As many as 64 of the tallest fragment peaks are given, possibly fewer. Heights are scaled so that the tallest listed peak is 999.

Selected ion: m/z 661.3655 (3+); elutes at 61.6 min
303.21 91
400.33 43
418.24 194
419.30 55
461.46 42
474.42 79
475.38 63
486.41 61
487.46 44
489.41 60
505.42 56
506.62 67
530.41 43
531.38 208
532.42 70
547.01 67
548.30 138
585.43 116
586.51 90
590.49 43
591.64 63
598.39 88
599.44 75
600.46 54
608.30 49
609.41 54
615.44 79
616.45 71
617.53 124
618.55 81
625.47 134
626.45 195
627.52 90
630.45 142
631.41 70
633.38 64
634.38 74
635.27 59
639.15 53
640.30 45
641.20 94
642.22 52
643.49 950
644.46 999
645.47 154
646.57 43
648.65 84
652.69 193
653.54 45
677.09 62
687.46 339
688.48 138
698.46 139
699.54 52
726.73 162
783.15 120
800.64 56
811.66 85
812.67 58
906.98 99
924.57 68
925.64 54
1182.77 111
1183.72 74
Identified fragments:
y2: 303.21
y3-H2O: 400.33
y3: 418.24
y3 isotope: 419.30
b5: 486.41
y4: 531.38
y4 isotope: 532.42
b6: 585.43
y5: 630.45
y5 isotope: 631.41
b12²⁺: 648.65
b13²⁺: 677.09
y6: 687.46
y6 isotope: 688.48
b7: 698.46
b14²⁺: 726.73
b15²⁺: 783.15
y7: 800.64
b8: 811.66
y16²⁺: 906.98
b9: 924.57
b11: 1182.77
b11 isotope: 1183.72
Sequence: AVDEAVILLQ(deam)EIGVLDQR
Confidence: highly likely
Mods: deamidation on Q10
Precursor mass error: +0.8 ppm
Share of listed intensity explained: 34%
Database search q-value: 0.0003
From protein: ATP-dependent RNA helicase DHX30 (DHX30, Q7L2E3)
Protein positions: 847-864
Species: Homo sapiens
Order taken from the database: A1-V2, D3-A5, Q10-E11, Q17-R18

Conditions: organism=Homo sapiens. Recorded for this sample: strain: HEK293T; material: cells; treatment: bait: MALAT1-targeting guide RNA; method: CARPID proximity labelling, LC-MS/MS. The proteins were cleaved with trypsin. Fragments were measured at unit resolution, so match them within 0.5 m/z.